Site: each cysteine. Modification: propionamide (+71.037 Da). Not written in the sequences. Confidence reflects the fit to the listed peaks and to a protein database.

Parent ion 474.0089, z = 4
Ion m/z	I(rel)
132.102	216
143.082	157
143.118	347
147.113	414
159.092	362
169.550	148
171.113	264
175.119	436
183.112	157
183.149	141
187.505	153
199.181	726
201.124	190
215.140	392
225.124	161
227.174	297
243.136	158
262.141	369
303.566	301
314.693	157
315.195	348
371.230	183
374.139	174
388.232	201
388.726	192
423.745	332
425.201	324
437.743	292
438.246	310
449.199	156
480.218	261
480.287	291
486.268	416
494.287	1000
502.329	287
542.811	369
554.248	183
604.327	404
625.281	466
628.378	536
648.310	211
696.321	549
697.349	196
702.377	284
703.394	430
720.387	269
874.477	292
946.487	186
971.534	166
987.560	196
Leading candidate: KFAREEIIPLAAEYDK
Probability: 99%
Modifications: none
Molecular formula: C87H137N21O26
Share of listed intensity explained: 32%
Backbone bonds with an ion: 9 of 15
From protein: Medium-chain specific acyl-CoA dehydrogenase, mitochondrial (ACADM, Q3SZB4)
Protein positions: 54-69
Taxon: Bos taurus
Precursor neutral mass: 1892.006 Da
Marked peaks: y(1)+ at 147.113, y(2)+ at 262.141, y(3)+ at 425.201, b(7)++ at 437.743, b(7)++ isotope at 438.246, b(8)++ at 494.287, b(9)++ at 542.811, y(4)+ at 554.248, y(5)+ at 625.281, y(6)+ at 696.321, b(7)+ at 874.477, b(8)+ at 987.560

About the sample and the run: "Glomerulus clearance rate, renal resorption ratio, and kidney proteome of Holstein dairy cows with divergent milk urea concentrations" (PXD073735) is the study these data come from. Sample source (organism): Bos taurus. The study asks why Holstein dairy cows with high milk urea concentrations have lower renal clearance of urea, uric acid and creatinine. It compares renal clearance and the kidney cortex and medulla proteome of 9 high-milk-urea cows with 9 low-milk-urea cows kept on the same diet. Sample details: strain: German Holstein; material: kidney cortex and medulla; medium: total mixed ration, 15% crude protein. Proteins were subjected to digestion with trypsin. Spectra were acquired on Q Exactive HF.